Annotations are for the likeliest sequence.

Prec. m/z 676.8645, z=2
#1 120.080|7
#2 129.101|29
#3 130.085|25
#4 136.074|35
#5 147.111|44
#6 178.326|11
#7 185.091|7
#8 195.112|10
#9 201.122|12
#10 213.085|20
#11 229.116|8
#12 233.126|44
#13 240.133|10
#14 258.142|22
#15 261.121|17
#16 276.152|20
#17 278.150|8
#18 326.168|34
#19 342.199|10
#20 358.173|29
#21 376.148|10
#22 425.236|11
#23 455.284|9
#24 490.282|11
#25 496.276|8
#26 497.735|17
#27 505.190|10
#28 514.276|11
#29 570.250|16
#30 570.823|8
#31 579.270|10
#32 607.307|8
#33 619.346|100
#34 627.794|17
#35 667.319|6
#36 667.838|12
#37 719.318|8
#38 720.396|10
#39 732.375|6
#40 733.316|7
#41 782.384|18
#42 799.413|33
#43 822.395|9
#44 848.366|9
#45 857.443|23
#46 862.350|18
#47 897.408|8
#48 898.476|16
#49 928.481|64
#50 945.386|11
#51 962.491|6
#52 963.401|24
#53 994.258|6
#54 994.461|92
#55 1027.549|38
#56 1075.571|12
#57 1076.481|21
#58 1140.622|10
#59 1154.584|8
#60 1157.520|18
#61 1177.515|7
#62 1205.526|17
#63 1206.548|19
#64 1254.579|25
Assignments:
| m/z | ion |
|---|---|
| 147.11 | y1 +K |
| 278.15 | y2 +M |
| 607.31 | y5 +SEL |
| 720.40 | y6 +I |
| 857.44 | y7 +H |
| 928.48 | y8 +A |
| 1027.55 | y9 +V |
| 514.28 | y9^2+ |
| 1140.62 | y10 +I |
| 570.82 | y10^2+ |
| 619.35 | y11^2+ +P |
| 213.09 | b2 +DP |
| 326.17 | b3 +I |
| 425.24 | b4 +V |
| 496.28 | b5 +A |
| 962.49 | b9 |
| 1075.57 | b10 +L |
| 129.10 | y1-18 |
| 130.09 | y1-17 |
| 261.12 | y2-17 |
| 185.09 | a2 |
Interpretation: DPIVAHISELMK [99%]
Modifications: none
Elemental formula: C60H101N15O18S
Intensity explained: 41%
Cleavages seen: 10 of 11
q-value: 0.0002
Neutral mass: 1351.714 Da
Order taken from the database: S8-E9

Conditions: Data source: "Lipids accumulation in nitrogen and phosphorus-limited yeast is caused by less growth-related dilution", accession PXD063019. Organisms in this study: Yarrowia lipolytica and Rhodotorula toruloides. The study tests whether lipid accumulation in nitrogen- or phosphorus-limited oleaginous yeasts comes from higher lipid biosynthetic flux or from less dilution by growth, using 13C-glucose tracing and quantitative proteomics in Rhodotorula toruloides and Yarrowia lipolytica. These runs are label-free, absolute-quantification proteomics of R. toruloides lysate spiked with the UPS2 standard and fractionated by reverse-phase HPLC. Sample conditions: strain: IFO0880; material: cells; method: label-free data-dependent acquisition, Orbitrap Fusion Lumos. Proteolytic enzyme: trypsin. Fragmented by HCD.